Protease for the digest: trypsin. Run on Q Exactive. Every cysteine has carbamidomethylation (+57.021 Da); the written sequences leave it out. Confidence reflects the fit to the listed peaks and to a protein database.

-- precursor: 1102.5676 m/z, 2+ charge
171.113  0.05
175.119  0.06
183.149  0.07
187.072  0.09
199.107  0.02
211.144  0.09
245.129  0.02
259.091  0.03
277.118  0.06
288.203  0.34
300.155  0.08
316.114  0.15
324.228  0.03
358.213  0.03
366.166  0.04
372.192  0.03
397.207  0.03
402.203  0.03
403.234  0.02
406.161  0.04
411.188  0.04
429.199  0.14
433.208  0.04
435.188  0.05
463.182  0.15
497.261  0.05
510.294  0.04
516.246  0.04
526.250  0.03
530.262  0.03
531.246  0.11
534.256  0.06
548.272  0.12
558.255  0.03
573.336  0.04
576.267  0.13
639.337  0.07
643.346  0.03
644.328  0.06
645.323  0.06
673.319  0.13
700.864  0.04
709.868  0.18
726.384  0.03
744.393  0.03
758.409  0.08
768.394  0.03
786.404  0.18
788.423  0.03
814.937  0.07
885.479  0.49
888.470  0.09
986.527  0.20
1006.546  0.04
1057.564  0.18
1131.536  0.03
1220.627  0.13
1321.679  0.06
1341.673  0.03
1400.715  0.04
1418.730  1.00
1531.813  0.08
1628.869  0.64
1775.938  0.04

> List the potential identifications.
1) IGEEFPLPTYATPGSAGLDLR (very high, 99%)

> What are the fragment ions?
175.119 -> y1 | 288.203 -> y2 | 403.234 -> y3 | 573.336 -> y5 | 788.423 -> y8 | 885.479 -> y9 | 986.527 -> y10 | 1057.564 -> y11 | 1220.627 -> y12 | 1321.679 -> y13 | 1418.730 -> y14 | 709.868 -> y14++ | 1531.813 -> y15 | 1628.869 -> y16 | 814.937 -> y16++ | 1775.938 -> y17 | 888.470 -> y17++ | 171.113 -> b2 | 300.155 -> b3 | 429.199 -> b4 | 576.267 -> b5 | 673.319 -> b6 | 786.404 -> b7 | 1400.715 -> y14-H2O | 700.864 -> y14-H2O++ | 411.188 -> b4-H2O | 558.255 -> b5-H2O | 768.394 -> b7-H2O | 548.272 -> a5 | 645.323 -> a6 | 758.409 -> a7 | 183.149 -> int(PL-CO) | 187.072 -> int(GE) | 199.107 -> int(PT) | 211.144 -> int(PL) | 245.129 -> int(FP) | 259.091 -> int(EE) | 277.118 -> int(EF) | 316.114 -> int(GEE) | 358.213 -> int(FPL) | 406.161 -> int(EEF) | 433.208 -> int(PTYA) | 463.182 -> int(GEEF) | 534.256 -> int(PTYAT) | 643.346 -> int(PLPTYA)

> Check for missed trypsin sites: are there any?
No missed cleavages.

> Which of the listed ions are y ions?
y1, y2, y3, y5, y8, y9, y10, y11, y12, y13, y14, y15, y16 and y17.